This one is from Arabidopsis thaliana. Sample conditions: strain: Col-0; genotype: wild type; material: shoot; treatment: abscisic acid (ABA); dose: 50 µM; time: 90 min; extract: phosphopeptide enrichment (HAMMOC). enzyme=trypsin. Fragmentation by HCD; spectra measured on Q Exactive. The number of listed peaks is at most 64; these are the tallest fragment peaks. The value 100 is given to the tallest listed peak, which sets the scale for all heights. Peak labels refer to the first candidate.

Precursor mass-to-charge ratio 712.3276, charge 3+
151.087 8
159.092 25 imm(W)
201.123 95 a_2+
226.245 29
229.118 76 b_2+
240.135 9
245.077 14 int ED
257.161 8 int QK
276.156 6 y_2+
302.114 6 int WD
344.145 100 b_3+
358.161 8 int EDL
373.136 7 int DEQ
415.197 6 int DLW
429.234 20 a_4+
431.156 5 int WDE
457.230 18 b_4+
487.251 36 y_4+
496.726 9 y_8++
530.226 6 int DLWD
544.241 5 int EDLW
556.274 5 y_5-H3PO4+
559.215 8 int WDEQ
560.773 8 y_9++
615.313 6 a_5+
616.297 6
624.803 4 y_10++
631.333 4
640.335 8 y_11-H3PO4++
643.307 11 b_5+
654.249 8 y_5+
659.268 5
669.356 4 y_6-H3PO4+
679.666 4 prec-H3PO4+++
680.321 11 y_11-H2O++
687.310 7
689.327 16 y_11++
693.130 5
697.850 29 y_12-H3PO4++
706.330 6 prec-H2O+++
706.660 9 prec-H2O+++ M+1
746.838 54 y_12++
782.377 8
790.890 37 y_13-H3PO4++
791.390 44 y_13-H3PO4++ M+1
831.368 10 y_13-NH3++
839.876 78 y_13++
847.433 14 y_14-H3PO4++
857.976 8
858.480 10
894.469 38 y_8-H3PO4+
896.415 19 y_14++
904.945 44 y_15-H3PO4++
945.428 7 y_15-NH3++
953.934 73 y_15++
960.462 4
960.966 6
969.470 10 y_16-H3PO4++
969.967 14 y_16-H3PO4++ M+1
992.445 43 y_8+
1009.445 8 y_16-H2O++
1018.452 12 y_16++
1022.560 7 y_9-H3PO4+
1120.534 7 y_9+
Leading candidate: VEDLWDEQKPQLS(ph)PNEK
Est. probability: 99%
Other possibilities: -
Modifications: phosphorylation on S13
Formula: C90H140N23O35P
Calculated mass: 2133.9620 Da
Bonds covered: 12 of 16
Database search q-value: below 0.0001
Residues the ladder does not order: P10-L12, P14-N15, E16-K17